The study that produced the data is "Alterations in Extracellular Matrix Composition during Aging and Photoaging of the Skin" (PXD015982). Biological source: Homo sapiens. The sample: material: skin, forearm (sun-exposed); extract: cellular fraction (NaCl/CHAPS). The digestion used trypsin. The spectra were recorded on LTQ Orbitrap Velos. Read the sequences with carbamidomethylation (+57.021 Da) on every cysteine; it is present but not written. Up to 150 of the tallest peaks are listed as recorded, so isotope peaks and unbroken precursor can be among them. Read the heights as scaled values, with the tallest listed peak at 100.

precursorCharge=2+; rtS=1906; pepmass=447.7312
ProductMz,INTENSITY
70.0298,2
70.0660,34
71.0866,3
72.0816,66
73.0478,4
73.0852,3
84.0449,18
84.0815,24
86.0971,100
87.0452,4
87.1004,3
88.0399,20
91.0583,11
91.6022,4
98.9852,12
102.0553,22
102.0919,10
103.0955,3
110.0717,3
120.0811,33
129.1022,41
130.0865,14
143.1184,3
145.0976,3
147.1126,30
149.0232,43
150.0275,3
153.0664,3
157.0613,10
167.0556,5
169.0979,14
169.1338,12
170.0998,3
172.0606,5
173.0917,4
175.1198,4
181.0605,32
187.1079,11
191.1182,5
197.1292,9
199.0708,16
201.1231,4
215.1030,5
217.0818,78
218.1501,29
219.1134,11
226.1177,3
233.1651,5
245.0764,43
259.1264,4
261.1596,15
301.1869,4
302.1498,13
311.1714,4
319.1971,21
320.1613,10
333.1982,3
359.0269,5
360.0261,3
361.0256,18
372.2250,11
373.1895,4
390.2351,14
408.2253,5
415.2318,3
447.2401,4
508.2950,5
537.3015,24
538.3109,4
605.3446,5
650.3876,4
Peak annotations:
84.0449 Imm-E-H2O
84.0815 Imm-K-NH3
86.0971 Imm-L/I
87.1004 Imm-L/I M+1
88.0399 a1
102.0553 Imm-E
120.0811 Imm-F
129.1022 y1-H2O
130.0865 y1-NH3
145.0976 int. AT-CO
147.1126 y1
173.0917 int. AT
187.1079 y4-NH3++
191.1182 int. FA-CO
201.1231 y2-NH3
217.0818 a2
218.1501 y2
219.1134 int. FA
233.1651 int. IF-CO
245.0764 b2
261.1596 int. IF
301.1869 y3-H2O
302.1498 int. FAT-H2O
319.1971 y3
320.1613 int. FAT
372.2250 y4-H2O
390.2351 y4
537.3015 y5
650.3876 y6
Top hit: DEIFATAK (confidence 99%)
Mods: none
Formula: C40H63N9O14
Bond coverage: 6 of 7
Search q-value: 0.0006
Protein match: Myosin-11 (MYH11, P35749)
Species: Homo sapiens
Precursor neutral mass: 893.448 Da
Residues whose order the peaks leave open: D1-E2